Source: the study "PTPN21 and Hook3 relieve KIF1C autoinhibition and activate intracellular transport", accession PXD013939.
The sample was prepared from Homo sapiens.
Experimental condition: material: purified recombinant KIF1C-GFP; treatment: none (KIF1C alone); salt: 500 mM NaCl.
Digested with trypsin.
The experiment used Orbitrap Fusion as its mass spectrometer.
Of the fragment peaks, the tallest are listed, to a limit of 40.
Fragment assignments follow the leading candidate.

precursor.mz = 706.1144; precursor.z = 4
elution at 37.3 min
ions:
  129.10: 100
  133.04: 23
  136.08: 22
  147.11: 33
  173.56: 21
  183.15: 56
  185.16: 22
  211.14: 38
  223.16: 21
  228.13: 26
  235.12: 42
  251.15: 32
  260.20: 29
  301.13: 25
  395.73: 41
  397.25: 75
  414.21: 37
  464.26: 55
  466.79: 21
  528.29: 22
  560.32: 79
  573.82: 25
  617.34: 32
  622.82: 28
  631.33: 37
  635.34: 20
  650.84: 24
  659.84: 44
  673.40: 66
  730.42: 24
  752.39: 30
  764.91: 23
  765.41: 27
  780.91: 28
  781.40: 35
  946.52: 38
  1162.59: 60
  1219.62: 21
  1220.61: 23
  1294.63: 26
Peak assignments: {"y1+": 147.11, "y2+": 260.20, "y3+": 397.25, "y4+": 560.32, "y5+": 673.40, "y7+": 946.52, "y9+": 1162.59, "y12++": 752.39, "b4+": 464.26, "b7++": 395.73, "b10++": 573.82, "b11++": 659.84, "b13++": 764.91, "y1-H2O+": 129.10, "b11-H2O++": 650.84, "internal PL-CO": 183.15, "internal PL": 211.14, "internal HL-CO": 223.16, "internal NL": 228.13, "internal PH": 235.12, "internal HL": 251.15, "internal YH": 301.13, "internal LYH": 414.21, "C(cam) immonium": 133.04, "Y immonium": 136.08, "b13++ isotope": 765.41}
Likeliest peptide: KTPHLVNLNED(+57.02)PLMSEC(+57.02)LLYHIK, 50% or KTPHLVNLNE(+57.02)DPLMSEC(+57.02)LLYHIK, 15% or KTPHLVNLNEDPLM(+57.02)SEC(+57.02)LLYHIK, 5%
Neutral mass: 2820.428 Da